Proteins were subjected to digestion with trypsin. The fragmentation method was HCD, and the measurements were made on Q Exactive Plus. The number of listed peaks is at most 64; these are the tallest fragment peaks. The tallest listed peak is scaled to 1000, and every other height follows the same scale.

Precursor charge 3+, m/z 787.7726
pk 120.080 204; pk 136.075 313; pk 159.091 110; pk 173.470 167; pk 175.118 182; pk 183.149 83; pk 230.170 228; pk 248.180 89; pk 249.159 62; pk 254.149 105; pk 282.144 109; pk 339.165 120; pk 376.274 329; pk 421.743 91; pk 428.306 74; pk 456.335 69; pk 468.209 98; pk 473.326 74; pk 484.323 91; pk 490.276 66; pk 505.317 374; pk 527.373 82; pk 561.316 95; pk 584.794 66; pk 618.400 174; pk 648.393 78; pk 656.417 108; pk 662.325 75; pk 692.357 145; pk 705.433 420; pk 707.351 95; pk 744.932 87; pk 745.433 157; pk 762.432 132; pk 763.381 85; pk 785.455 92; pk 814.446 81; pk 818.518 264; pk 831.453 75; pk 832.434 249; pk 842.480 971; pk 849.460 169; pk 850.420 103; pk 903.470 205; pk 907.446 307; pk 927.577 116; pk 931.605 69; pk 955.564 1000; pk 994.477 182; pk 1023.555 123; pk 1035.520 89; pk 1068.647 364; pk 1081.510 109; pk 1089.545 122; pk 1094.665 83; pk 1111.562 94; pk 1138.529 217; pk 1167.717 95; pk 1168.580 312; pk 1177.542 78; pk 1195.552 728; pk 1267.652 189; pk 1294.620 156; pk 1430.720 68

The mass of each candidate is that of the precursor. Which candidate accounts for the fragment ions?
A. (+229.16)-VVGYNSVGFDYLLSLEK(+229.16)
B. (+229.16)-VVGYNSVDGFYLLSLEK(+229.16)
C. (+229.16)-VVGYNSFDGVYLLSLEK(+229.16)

Option: C; peptide: (+229.16)-VVGYNSFDGVYLLSLEK(+229.16). The number of matched b and y ions is 13 for A, 13 for B and 15 for C.

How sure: 0.99
Assignments:
imm F 120.08
imm Y 136.08
tag ion 230.17
y1 376.27
b2 428.31
y2 505.32
y3 618.40
b4 648.39
y4 705.43
b5 762.43
y5 818.52
b6-H2O 831.45
b6-NH3 832.43
b6 849.46
y6 931.61
y7 1094.67
b8 1111.56
b9 1168.58
b10 1267.65
b11 1430.72